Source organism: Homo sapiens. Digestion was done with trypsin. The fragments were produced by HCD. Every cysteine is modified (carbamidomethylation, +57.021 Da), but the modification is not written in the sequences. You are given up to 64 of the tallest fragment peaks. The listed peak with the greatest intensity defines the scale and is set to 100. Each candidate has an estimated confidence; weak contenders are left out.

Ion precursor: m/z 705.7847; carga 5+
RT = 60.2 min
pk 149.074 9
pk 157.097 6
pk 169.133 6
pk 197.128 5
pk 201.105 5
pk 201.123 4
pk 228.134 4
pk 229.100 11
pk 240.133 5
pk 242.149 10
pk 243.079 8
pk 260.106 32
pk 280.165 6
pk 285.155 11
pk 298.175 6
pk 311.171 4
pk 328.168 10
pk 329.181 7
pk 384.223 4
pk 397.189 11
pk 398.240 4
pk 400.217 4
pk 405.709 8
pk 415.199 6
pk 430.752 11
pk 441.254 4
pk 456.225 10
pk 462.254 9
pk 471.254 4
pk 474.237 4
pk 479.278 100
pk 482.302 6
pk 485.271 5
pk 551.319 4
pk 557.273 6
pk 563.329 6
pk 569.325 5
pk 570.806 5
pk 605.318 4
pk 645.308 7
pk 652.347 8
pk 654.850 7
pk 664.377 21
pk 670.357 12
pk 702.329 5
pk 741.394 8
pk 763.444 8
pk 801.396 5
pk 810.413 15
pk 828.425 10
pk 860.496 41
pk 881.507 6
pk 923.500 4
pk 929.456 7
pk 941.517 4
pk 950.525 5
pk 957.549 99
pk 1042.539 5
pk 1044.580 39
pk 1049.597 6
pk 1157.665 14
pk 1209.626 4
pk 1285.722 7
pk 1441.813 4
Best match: MQPVTIASLQASVLPMVSMVGVQLSPPVTFQLR 0.99
Modified residues: none; Chemical formula: C158H266N40O44S3; Matched intensity: 83%; Organism: Homo sapiens; Precursor neutral mass: 3523.887 Da
Explained peaks: 563.329 is y_4; 664.377 is y_5; 763.444 is y_6; 860.496 is y_7; 430.752 is y_7++; 957.549 is y_8; 479.278 is y_8++; 1044.580 is y_9; 1157.665 is y_10; 1285.722 is y_11; 1441.813 is y_13; 260.106 is b_2; 456.225 is b_4; 557.273 is b_5; 670.357 is b_6; 741.394 is b_7; 828.425 is b_8; 941.517 is b_9; 243.079 is b_2-NH3; 652.347 is b_6-H2O; 810.413 is b_8-H2O; 923.500 is b_9-H2O; 1209.626 is b_12-H2O; 157.097 is internal-VG; 169.133 is internal-PV-CO; 197.128 is internal-PV; 201.105 is internal-PM-CO; 201.123 is internal-VT; 228.134 is internal-VQ; 229.100 is internal-PM; 242.149 is internal-LQ; 280.165 is internal-PVT-H2O; 285.155 is internal-GVQ; 298.175 is internal-PVT; 311.171 is internal-SLQ-H2O; 328.168 is internal-PMV; 329.181 is internal-SLQ; 384.223 is internal-VGVQ; 398.240 is internal-GVQL; 400.217 is internal-ASLQ; 415.199 is internal-PMVS; 441.254 is internal-VLPM; 569.325 is internal-PVTIAS; 645.308 is internal-PMVSMV